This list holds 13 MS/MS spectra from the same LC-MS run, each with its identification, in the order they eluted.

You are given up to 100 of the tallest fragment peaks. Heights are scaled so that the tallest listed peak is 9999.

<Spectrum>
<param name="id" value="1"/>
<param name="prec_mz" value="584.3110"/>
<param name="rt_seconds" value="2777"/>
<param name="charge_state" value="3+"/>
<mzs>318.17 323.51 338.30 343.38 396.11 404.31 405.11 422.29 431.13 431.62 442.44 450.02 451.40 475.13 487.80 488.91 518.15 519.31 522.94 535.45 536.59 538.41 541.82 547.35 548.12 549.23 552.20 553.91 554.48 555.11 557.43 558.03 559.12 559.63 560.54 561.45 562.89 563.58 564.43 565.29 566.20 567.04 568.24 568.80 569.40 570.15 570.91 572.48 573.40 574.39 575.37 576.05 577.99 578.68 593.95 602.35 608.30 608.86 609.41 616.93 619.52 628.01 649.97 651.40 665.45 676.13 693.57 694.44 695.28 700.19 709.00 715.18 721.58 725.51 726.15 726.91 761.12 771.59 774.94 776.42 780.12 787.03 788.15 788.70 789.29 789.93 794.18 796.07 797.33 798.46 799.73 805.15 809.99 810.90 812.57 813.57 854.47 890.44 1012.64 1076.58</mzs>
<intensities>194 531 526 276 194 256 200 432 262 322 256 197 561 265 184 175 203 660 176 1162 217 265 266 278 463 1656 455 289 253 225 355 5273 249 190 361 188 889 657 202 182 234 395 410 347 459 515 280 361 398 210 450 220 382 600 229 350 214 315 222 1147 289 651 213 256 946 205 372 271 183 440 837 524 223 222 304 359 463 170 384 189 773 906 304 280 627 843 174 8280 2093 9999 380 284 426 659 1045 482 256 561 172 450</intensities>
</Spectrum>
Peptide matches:
  (tmtpro)-VDRGENQILSC(cam)R: 90%
Molecular formula: C65[13C]7H124N22[15N]2O24S
Bond coverage: 6 of 11
Fragment annotation: 535.45 -> y4 | 776.42 -> y6 +QI | 890.44 -> y7 +N | 1076.58 -> y9 +GE | 616.93 -> y10^2 +R | 519.31 -> b2 +(tmtpro)-VD | 709.00 -> b10^2 | 665.45 -> b9^2 or y11-H2O^2 | 536.59 -> y4 isotope

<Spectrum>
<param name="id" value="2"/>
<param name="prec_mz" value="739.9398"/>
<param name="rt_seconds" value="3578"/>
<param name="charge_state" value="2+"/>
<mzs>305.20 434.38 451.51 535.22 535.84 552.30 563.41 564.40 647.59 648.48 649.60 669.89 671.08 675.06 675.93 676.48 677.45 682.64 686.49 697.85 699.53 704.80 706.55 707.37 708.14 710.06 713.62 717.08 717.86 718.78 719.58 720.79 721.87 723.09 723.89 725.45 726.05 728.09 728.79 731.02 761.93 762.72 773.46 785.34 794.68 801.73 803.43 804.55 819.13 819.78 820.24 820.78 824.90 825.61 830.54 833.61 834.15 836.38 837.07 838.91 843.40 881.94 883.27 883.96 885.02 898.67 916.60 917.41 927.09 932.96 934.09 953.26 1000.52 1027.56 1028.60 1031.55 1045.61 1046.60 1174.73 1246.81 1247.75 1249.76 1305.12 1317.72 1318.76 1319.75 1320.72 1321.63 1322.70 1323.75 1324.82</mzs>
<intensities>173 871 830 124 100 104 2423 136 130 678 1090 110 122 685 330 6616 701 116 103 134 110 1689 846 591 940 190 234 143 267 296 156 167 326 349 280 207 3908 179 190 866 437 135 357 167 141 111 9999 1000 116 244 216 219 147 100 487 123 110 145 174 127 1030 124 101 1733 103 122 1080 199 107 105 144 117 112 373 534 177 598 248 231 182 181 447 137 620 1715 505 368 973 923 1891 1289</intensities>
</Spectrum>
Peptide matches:
  (tmtpro)-EELPGPTK(tmtpro): 99%
Molecular formula: C54[13C]14H113N11[15N]4O20
Bond coverage: 6 of 7
Fragment annotation: 451.51 -> y1 +K(tmtpro) | 649.60 -> y3 +PT | 706.55 -> y4 +G | 803.43 -> y5 +P | 916.60 -> y6 +L | 1045.61 -> y7 +E | 434.38 -> b1 +(tmtpro)-E | 563.41 -> b2 +E | 676.48 -> b3 +L | 773.46 -> b4 +P | 830.54 -> b5 +G | 1027.56 -> y7-H2O | 648.48 -> a3 | 731.02 -> p-H2O^2 | 564.40 -> b2 isotope | 677.45 -> b3 isotope | 804.55 -> y5 isotope | 917.41 -> y6 isotope | 1046.60 -> y7 isotope

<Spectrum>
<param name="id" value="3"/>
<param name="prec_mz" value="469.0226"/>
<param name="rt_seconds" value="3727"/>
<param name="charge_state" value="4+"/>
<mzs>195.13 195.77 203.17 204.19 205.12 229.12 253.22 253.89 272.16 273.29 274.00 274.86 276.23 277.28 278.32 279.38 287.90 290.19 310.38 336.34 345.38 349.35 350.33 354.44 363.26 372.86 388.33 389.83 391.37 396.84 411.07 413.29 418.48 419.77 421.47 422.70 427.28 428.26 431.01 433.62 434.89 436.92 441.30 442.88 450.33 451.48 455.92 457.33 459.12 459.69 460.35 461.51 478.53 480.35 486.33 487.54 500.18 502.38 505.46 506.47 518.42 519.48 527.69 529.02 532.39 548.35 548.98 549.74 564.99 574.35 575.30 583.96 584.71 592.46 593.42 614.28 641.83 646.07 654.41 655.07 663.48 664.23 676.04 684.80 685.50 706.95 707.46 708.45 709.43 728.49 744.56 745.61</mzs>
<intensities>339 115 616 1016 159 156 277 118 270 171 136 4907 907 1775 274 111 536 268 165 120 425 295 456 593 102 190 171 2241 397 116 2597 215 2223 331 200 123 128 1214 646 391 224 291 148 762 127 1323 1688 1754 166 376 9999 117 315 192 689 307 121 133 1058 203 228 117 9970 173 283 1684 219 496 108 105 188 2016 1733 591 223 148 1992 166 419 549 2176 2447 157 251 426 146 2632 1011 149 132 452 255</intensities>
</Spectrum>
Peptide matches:
  (tmtpro)-ISSDLDGHPVPK(tmtpro): 99%
Molecular formula: C71[13C]14H139N17[15N]4O25
Bond coverage: 8 of 11
Fragment annotation: 451.48 -> y1 +K(tmtpro) | 548.35 -> y2 +P | 274.86 -> y2^2 | 744.56 -> y4 +PV | 527.69 -> y7^2 +DGH | 583.96 -> y8^2 +L | 389.83 -> y8^3 | 641.83 -> y9^2 +D | 428.26 -> y9^3 | 457.33 -> y10^3 +S | 418.48 -> b1 +(tmtpro)-I | 505.46 -> b2 +S | 592.46 -> b3 +S | 707.46 -> b4 +D | 411.07 -> b5^2 +L | 663.48 -> b10^2 | 506.47 -> b2 isotope | 593.42 -> b3 isotope | 708.45 -> b4 isotope | 745.61 -> y4 isotope

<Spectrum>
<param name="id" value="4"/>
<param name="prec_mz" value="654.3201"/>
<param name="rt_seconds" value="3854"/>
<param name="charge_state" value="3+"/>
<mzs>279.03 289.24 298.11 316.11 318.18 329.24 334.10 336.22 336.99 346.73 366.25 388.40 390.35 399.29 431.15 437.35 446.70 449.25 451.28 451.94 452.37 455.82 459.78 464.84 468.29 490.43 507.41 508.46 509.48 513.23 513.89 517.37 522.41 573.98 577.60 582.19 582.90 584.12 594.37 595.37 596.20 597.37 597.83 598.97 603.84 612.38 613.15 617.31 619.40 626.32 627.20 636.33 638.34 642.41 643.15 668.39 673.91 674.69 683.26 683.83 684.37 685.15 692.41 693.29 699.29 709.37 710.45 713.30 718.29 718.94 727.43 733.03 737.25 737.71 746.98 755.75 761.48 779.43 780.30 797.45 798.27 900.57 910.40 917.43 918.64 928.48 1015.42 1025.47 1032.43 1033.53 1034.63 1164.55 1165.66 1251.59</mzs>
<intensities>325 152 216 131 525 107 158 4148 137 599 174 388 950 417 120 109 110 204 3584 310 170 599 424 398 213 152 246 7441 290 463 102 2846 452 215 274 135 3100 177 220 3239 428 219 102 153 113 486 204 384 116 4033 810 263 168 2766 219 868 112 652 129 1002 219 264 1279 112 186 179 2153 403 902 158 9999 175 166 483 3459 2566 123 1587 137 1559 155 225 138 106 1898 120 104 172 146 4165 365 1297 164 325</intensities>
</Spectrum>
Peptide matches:
  (tmtpro)-YEASYDMSDSGK(tmtpro): 99%
Molecular formula: C72[13C]14H131N15[15N]4O30S
Bond coverage: 10 of 11
Fragment annotation: 451.28 -> y1 +K(tmtpro) | 508.46 -> y2 +G | 595.37 -> y3 +S | 710.45 -> y4 +D | 797.45 -> y5 +S | 399.29 -> y5^2 | 464.84 -> y6^2 +M | 522.41 -> y7^2 +D | 468.29 -> b1 +(tmtpro)-Y | 597.37 -> b2 +E | 668.39 -> b3 +A | 918.64 -> b5 +SY | 1033.53 -> b6 +D | 517.37 -> b6^2 | 1164.55 -> b7 +M | 582.90 -> b7^2 | 1251.59 -> b8 +S | 626.32 -> b8^2 | 683.83 -> b9^2 +D | 727.43 -> b10^2 +S | 755.75 -> b11^2 +G | 692.41 -> y4-H2O | 779.43 -> y5-H2O | 455.82 -> y6-H2O^2 | 900.57 -> b5-H2O | 573.98 -> b7-H2O^2 | 617.31 -> b8-H2O^2 | 718.29 -> b10-H2O^2 | 746.98 -> b11-H2O^2 | 509.48 -> y2 isotope | 596.20 -> y3 isotope | 693.29 -> y4-H2O isotope | 780.30 -> y5-H2O isotope | 798.27 -> y5 isotope | 1034.63 -> b6 isotope | 1165.66 -> b7 isotope

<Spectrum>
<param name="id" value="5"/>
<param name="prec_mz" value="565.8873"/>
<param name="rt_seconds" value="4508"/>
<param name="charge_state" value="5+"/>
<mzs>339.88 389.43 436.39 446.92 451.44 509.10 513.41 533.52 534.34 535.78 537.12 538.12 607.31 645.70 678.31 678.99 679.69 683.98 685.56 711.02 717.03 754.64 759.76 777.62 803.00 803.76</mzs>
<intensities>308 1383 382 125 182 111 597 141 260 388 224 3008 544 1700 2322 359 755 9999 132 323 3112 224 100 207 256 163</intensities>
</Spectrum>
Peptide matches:
  (tmtpro)-MEIVDDDVPSFHAHGYQEK(tmtpro): 99%
Molecular formula: C113[13C]14H191N27[15N]4O39S
Bond coverage: 6 of 18
Fragment annotation: 803.00 -> y11^2 | 607.31 -> y13^3 +DV | 645.70 -> y14^3 +D | 683.98 -> y15^3 +D | 717.03 -> y16^3 +V | 436.39 -> b1 +(tmtpro)-M | 678.31 -> b3 +EI | 777.62 -> b4 +V | 389.43 -> b4^2

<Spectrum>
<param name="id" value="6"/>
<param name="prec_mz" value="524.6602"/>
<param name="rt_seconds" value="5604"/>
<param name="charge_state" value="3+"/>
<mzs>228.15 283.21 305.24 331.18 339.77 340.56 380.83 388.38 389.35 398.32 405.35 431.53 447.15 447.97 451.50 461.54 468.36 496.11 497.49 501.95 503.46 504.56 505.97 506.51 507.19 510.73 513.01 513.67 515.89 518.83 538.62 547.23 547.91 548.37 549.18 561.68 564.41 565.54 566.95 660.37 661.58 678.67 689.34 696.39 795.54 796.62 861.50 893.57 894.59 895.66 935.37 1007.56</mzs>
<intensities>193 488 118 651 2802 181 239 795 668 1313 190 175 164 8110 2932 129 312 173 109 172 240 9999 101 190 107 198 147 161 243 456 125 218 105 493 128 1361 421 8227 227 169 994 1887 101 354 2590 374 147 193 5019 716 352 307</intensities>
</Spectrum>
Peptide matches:
  (tmtpro)-YIDVVINK(tmtpro): 99%
Molecular formula: C61[13C]14H124N12[15N]4O19
Bond coverage: 6 of 7
Fragment annotation: 451.50 -> y1 +K(tmtpro) | 565.54 -> y2 +N | 283.21 -> y2^2 | 678.67 -> y3 +I | 339.77 -> y3^2 | 468.36 -> b1 +(tmtpro)-Y | 696.39 -> b3 +ID | 795.54 -> b4 +V | 398.32 -> b4^2 | 894.59 -> b5 +V | 447.97 -> b5^2 | 1007.56 -> b6 +I | 504.56 -> b6^2 | 561.68 -> b7^2 +N | 548.37 -> y2-NH3 | 661.58 -> y3-NH3 | 518.83 -> p-H2O^3 | 549.18 -> y2-NH3 isotope | 796.62 -> b4 isotope | 895.66 -> b5 isotope

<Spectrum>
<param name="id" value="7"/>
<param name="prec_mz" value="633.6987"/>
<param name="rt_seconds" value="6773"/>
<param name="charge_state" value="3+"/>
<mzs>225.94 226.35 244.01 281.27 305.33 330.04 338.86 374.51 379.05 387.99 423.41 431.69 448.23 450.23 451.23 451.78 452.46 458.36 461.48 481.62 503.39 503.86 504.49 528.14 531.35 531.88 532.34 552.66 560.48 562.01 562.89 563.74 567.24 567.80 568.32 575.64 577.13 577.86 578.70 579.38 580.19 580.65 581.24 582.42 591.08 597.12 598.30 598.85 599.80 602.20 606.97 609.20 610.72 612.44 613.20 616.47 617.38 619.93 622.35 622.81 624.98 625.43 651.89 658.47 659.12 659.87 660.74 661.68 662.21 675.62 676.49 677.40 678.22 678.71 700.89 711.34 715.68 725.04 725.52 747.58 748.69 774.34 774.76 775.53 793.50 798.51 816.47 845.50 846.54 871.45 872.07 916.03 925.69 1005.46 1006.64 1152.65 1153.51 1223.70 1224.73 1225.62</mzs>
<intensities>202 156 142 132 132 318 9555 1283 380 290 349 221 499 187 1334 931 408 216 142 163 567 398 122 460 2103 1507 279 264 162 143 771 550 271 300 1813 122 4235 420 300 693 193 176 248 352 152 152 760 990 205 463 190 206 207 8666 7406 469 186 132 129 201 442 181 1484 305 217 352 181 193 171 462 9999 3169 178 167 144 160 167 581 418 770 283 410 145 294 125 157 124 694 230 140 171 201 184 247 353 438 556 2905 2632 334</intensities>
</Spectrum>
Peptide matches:
  (tmtpro)-VWAIAC(cam)FAPQK(tmtpro): 99%
Molecular formula: C77[13C]14H141N17[15N]4O20S
Bond coverage: 6 of 10
Fragment annotation: 451.23 -> y1 +K(tmtpro) | 579.38 -> y2 +Q | 676.49 -> y3 +P | 338.86 -> y3^2 | 747.58 -> y4 +A | 374.51 -> y4^2 | 845.50 -> b5 | 423.41 -> b5^2 | 1005.46 -> b6 +C(cam) | 503.39 -> b6^2 | 1152.65 -> b7 +F | 577.13 -> b7^2 | 1223.70 -> b8 +A | 612.44 -> b8^2 | 725.04 -> b10^2 +PQ | 658.47 -> y3-H2O | 651.89 -> b9-H2O^2 | 580.19 -> y2 isotope | 677.40 -> y3 isotope | 846.54 -> b5 isotope | 1224.73 -> b8 isotope

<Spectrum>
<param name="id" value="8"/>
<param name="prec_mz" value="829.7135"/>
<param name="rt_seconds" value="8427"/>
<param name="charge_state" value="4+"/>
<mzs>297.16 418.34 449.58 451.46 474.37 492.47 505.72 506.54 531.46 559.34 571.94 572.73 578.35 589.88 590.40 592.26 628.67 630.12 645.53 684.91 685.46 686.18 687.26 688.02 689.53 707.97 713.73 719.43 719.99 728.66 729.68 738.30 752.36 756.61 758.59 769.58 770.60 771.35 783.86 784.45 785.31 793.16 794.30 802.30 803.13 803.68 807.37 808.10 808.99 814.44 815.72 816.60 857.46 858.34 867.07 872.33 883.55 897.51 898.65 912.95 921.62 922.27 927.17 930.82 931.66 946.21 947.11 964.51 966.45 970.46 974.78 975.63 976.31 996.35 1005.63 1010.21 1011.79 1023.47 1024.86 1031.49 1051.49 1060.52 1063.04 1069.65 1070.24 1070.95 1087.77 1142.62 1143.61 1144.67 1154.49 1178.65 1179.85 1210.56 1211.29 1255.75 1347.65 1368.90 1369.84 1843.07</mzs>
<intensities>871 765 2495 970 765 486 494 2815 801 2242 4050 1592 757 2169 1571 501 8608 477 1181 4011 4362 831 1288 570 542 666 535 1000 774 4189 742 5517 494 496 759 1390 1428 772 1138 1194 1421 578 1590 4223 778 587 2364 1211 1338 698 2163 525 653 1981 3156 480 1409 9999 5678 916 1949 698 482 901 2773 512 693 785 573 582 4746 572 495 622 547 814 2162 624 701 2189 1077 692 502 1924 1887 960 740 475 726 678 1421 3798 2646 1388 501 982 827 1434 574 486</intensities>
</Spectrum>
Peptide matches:
  (tmtpro)-IINLGPVMLISEEQPAQPALPIQPEGTR: 99%
Molecular formula: C142[13C]7H248N36[15N]2O44S
Bond coverage: 18 of 27
Fragment annotation: 559.34 -> y5 | 687.26 -> y6 +Q | 897.51 -> y8 +PI | 449.58 -> y8^2 | 1178.65 -> y11 +PAL | 589.88 -> y11^2 | 689.53 -> y13^2 +AQ | 738.30 -> y14^2 +P | 802.30 -> y15^2 +Q | 974.78 -> y18^2 +SEE | 1031.49 -> y19^2 +I | 1087.77 -> y20^2 +L | 418.34 -> b1 +(tmtpro)-I | 531.46 -> b2 +I | 645.53 -> b3 +N | 758.59 -> b4 +L | 815.72 -> b5 +G | 1011.79 -> b7 +PV | 1142.62 -> b8 +M | 571.94 -> b8^2 | 1255.75 -> b9 +L | 628.67 -> b9^2 | 1368.90 -> b10 +I | 684.91 -> b10^2 | 728.66 -> b11^2 +S | 921.62 -> b14^2 +EEQ | 1005.63 -> b16^2 +PA | 1069.65 -> b17^2 +Q | 1210.56 -> b20^2 +PAL | 1843.07 -> y17-H2O | 816.60 -> b5 isotope | 898.65 -> y8 isotope | 1369.84 -> b10 isotope

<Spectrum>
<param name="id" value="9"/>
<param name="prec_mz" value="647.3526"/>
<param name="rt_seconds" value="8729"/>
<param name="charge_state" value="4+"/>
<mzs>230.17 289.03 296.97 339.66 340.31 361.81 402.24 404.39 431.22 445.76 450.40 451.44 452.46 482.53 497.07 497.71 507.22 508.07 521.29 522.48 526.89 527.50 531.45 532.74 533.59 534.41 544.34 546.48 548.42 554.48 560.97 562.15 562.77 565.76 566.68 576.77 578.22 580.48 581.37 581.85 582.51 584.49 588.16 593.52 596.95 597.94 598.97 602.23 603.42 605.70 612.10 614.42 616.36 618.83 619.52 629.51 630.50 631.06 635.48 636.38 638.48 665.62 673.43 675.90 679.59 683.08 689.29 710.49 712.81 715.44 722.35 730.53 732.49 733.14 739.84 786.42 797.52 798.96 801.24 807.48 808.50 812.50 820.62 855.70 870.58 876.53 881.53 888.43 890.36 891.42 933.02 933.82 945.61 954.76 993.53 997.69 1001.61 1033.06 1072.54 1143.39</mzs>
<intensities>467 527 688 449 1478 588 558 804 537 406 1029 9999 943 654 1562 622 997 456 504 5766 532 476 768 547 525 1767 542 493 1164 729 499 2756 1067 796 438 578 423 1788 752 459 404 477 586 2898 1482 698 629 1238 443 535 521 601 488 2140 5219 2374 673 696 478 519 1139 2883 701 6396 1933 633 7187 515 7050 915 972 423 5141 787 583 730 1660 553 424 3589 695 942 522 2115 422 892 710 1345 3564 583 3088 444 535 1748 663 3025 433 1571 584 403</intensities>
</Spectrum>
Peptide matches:
  (tmtpro)-QFVQWDELLC(cam)QLEAAK(tmtpro): 99%
Molecular formula: C105[13C]14H186N24[15N]4O33S
Bond coverage: 12 of 15
Fragment annotation: 451.44 -> y1 +K(tmtpro) | 522.48 -> y2 +A | 593.52 -> y3 +A | 618.83 -> y8^2 | 797.52 -> y11^2 +DEL | 890.36 -> y12^2 +W | 954.76 -> y13^2 +Q | 580.48 -> b2 +(tmtpro)-QF | 679.59 -> b3 +V | 340.31 -> b3^2 | 807.48 -> b4 +Q | 404.39 -> b4^2 | 732.49 -> b9^2 | 812.50 -> b10^2 +C(cam) | 876.53 -> b11^2 +Q | 933.02 -> b12^2 +L | 997.69 -> b13^2 +E | 1033.06 -> b14^2 +A | 452.46 -> y1 isotope | 581.37 -> b2 isotope | 808.50 -> b4 isotope

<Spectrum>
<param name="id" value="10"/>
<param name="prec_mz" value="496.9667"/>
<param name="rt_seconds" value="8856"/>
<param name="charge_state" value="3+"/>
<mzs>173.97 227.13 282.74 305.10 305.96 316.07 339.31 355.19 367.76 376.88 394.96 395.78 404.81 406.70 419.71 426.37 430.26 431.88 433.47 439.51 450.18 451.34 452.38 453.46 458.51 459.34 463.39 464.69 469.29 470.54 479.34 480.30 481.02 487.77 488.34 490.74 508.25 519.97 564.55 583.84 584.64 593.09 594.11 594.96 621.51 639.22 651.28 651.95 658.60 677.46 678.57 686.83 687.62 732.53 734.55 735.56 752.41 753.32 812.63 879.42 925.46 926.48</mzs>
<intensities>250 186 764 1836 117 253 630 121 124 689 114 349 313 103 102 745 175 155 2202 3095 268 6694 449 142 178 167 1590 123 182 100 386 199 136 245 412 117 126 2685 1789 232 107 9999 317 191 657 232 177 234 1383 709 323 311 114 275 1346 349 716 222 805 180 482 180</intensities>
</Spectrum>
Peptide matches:
  (ac)-MMPTPVILLK(tmtpro): 98%
Molecular formula: C63[13C]7H122N12[15N]2O16S2
Bond coverage: 6 of 9
Fragment annotation: 451.34 -> y1 +K(tmtpro) | 564.55 -> y2 +L | 282.74 -> y2^2 | 677.46 -> y3 +L | 339.31 -> y3^2 | 395.78 -> y4^2 +I | 593.09 -> y8^2 | 658.60 -> y9^2 +M | 173.97 -> b1 +(ac)-M | 305.10 -> b2 +M | 925.46 -> b8 | 463.39 -> b8^2 | 519.97 -> b9^2 +L | 452.38 -> y1 isotope | 678.57 -> y3 isotope | 926.48 -> b8 isotope

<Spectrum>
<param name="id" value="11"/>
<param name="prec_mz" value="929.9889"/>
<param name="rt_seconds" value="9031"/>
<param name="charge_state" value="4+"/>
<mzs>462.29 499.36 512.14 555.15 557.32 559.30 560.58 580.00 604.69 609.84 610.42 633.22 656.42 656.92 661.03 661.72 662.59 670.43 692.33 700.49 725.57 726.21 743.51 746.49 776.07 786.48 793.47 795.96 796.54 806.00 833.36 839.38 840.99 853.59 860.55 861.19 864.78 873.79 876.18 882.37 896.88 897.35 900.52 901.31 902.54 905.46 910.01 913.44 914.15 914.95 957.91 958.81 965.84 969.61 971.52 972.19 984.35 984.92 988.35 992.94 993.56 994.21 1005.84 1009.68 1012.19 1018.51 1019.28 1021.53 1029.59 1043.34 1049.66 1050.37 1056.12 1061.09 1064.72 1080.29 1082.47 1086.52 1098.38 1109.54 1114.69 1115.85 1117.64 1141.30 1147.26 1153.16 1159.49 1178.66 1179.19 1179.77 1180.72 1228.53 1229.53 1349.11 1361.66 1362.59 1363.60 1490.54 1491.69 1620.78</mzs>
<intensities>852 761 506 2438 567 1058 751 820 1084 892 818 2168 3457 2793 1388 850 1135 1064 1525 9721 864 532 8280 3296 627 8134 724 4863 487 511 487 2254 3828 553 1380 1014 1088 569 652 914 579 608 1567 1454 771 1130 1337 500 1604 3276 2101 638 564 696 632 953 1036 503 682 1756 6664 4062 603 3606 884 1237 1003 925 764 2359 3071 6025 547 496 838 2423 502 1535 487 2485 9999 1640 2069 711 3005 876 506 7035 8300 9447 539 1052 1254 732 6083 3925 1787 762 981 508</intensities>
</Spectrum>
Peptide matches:
  (tmtpro)-FLK(tmtpro)PLIETEFSALEEPGGESELTESLQD: 90%
Molecular formula: C154[13C]14H264N32[15N]4O57
Bond coverage: 15 of 27
Fragment annotation: 462.29 -> y4 | 692.33 -> y6 +TE | 1021.53 -> y9 +SEL | 1361.66 -> y13 | 1490.54 -> y14 +E | 499.36 -> b3^2 +(tmtpro)-FLK(tmtpro) | 604.69 -> b5^2 +PL | 661.03 -> b6^2 +I | 725.57 -> b7^2 +E | 776.07 -> b8^2 +T | 840.99 -> b9^2 +E | 914.15 -> b10^2 +F | 957.91 -> b11^2 +S | 993.56 -> b12^2 +A | 1049.66 -> b13^2 +L | 1178.66 -> b15^2 +EE | 969.61 -> a3 | 1362.59 -> y13 isotope

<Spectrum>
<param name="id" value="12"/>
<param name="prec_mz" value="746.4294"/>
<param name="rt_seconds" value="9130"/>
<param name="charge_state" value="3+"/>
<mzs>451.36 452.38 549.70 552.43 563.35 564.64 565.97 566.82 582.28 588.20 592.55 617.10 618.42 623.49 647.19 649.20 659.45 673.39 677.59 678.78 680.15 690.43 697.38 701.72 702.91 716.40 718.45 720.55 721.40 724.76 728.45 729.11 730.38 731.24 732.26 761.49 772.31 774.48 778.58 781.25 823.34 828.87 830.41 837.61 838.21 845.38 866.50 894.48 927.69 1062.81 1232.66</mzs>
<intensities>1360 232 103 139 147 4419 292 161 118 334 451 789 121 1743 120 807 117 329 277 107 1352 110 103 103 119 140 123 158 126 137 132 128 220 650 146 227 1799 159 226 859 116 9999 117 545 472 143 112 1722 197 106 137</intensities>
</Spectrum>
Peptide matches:
  (tmtpro)-C(cam)LELAEYLYTIIK(tmtpro): 90%
Molecular formula: C92[13C]14H171N17[15N]4O28S
Bond coverage: 6 of 12
Fragment annotation: 451.36 -> y1 +K(tmtpro) | 564.64 -> y2 +I | 677.59 -> y3 +I | 778.58 -> y4 +T | 592.55 -> b7^2 | 649.20 -> b8^2 +L | 730.38 -> b9^2 +Y | 781.25 -> b10^2 +T | 837.61 -> b11^2 +I | 894.48 -> b12^2 +I | 761.49 -> y4-NH3 | 828.87 -> b11-H2O^2 | 452.38 -> y1 isotope | 678.78 -> y3 isotope

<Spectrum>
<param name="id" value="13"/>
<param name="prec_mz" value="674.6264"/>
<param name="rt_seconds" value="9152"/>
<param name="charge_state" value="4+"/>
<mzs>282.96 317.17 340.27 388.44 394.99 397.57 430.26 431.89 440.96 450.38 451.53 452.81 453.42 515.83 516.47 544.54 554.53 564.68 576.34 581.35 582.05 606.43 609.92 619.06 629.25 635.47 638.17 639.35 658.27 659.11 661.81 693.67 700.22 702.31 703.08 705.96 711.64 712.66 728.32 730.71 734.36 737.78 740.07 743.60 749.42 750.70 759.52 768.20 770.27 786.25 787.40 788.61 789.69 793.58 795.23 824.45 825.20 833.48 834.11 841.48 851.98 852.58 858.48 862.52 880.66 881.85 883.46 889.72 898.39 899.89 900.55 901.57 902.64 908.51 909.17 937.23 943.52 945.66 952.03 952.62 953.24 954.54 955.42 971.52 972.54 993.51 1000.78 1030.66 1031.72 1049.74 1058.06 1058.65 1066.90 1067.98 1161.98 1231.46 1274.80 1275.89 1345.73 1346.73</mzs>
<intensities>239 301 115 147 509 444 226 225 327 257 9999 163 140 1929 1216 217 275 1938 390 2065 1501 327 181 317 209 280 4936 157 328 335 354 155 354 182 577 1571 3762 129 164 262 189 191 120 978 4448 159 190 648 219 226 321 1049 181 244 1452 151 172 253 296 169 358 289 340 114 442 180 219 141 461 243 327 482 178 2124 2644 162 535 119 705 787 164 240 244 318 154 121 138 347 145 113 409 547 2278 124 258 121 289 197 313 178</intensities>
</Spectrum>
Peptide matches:
  (tmtpro)-GVDVIIEMLANENLSNDLK(tmtpro): 99%
Molecular formula: C105[13C]14H201N25[15N]4O38S
Bond coverage: 12 of 18
Fragment annotation: 451.53 -> y1 +K(tmtpro) | 564.68 -> y2 +L | 793.58 -> y4 +ND | 880.66 -> y5 +S | 711.64 -> y10^2 | 768.20 -> y11^2 +L | 898.39 -> y13^2 +EM | 576.34 -> b3 +(tmtpro)-GVD | 788.61 -> b5 +VI | 901.57 -> b6 +I | 1030.66 -> b7 +E | 515.83 -> b7^2 | 1161.98 -> b8 +M | 581.35 -> b8^2 | 1274.80 -> b9 +L | 638.17 -> b9^2 | 730.71 -> b11^2 +AN | 795.23 -> b12^2 +E | 908.51 -> b14^2 +NL | 1066.90 -> b17^2 +SND | 789.69 -> b5 isotope | 881.85 -> y5 isotope | 902.64 -> b6 isotope | 1031.72 -> b7 isotope | 1275.89 -> b9 isotope

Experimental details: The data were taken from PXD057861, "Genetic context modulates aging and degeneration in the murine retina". In terms of species, the sample is from Mus musculus. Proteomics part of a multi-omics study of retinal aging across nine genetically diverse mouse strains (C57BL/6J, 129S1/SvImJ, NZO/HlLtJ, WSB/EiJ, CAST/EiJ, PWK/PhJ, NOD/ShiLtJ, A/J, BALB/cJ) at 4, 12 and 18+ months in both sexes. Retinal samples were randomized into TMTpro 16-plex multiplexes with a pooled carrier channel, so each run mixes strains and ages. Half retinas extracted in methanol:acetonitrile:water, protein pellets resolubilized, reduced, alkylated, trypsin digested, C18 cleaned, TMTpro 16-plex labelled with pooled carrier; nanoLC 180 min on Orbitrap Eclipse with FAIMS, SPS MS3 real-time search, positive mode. Experimental condition: material: retina; mixed conditions: nine mouse strains at 4, 12 and 18 months, both sexes, plus pooled carrier channel. The digest was prepared with trypsin. The instrument in this experiment was Orbitrap Eclipse; ions were fragmented by CID. MS2 resolution: low (0.5 m/z tolerance).